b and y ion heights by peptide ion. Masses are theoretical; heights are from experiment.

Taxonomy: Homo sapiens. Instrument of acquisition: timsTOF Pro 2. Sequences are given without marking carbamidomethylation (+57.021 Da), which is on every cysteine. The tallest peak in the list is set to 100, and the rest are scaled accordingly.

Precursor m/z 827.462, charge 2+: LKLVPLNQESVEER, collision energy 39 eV
242.186	22	b2
304.162	41	y2
355.270	78	b3
433.204	36	y3
454.339	100	b4
619.305	46	y5
664.476	17	b6
748.347	17	y6
876.406	86	y7
906.577	41	b8
1035.620	98	b9
1103.533	17	y9
1200.585	71	y10
1299.654	61	y11
1350.763	34	b12
1412.738	37	y12

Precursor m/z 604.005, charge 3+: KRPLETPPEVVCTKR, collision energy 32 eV
285.203	27	b2
381.718	38	y6 2+
404.262	22	y3
411.745	37	b7 2+
460.272	56	b8 2+
494.766	26	y8 2+
495.340	48	b4
524.793	67	b9 2+
543.292	100	y9 2+
564.292	59	y4
623.861	14	b11 2+
624.383	29	b5
663.361	18	y5
725.430	36	b6
762.429	27	y6
891.472	8	y7
988.524	79	y8
1048.579	14	b9
1085.577	6	y9
1147.647	26	b10

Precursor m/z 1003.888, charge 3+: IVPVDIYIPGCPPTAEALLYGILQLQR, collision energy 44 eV
303.178	41	y2
416.262	100	y3
495.790	41	y8 2+
524.308	36	b5
544.320	59	y4
608.874	27	y10 2+
637.392	40	b6
657.404	67	y5
770.488	21	y6
800.455	47	b7
827.510	52	y7
892.009	19	y16 2+
913.539	45	b8
972.025	10	y17 2+
990.573	40	y8
1010.592	40	b9
1049.062	44	y19 2+
1067.614	65	b10
1103.657	10	y9
1216.741	24	y10
1227.644	10	b11
1416.821	35	y12
1685.958	35	y15

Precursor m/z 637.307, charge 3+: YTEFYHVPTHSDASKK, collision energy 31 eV
362.240	14	y3
386.701	58	y7 2+
437.225	48	y8 2+
485.751	100	y9 2+
535.285	65	y10 2+
635.336	62	y6
758.881	32	y13 2+
823.402	43	y14 2+
873.926	58	y15 2+
970.495	44	y9

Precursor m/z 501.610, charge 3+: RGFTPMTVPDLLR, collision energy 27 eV
307.187	56	y5 2+
361.198	36	b3
401.287	21	y3
462.246	20	b4
516.314	45	y4
559.299	28	b5
613.367	100	y5
690.339	61	b6
712.435	14	y6
791.387	43	b7
890.455	45	b8

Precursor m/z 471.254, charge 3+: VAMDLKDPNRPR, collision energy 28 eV
320.188	83	y5 2+
428.273	48	y3
441.749	79	y7 2+
498.291	57	y8 2+
555.804	100	y9 2+
621.325	72	y10 2+
639.369	70	y5
656.843	16	y11 2+
773.386	65	b7